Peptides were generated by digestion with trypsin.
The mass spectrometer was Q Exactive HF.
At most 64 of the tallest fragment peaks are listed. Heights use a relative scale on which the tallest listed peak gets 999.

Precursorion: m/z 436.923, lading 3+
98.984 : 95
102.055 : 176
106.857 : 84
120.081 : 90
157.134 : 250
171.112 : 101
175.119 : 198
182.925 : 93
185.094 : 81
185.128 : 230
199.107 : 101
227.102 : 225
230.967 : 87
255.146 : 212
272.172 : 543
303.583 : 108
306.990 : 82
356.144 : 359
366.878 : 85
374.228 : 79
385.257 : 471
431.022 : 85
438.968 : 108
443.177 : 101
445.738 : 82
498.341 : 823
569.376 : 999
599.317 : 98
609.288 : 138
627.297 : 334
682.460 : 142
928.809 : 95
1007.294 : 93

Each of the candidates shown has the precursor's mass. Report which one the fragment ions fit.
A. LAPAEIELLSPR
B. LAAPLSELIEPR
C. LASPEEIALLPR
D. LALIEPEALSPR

C, i.e. LASPEEIALLPR.

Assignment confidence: 0.99
Peak labels:
* 102.055 = Imm-E
* 157.134 = a2
* 175.119 = y1
* 185.094 = int(SP)
* 185.128 = b2
* 199.107 = int(PE-CO)
* 227.102 = int(PE)
* 255.146 = y2-NH3
* 272.172 = y2
* 356.144 = int(PEE)
* 385.257 = y3
* 443.177 = int(SPEE)
* 498.341 = y4
* 569.376 = y5
* 609.288 = b6-H2O
* 627.297 = b6
* 682.460 = y6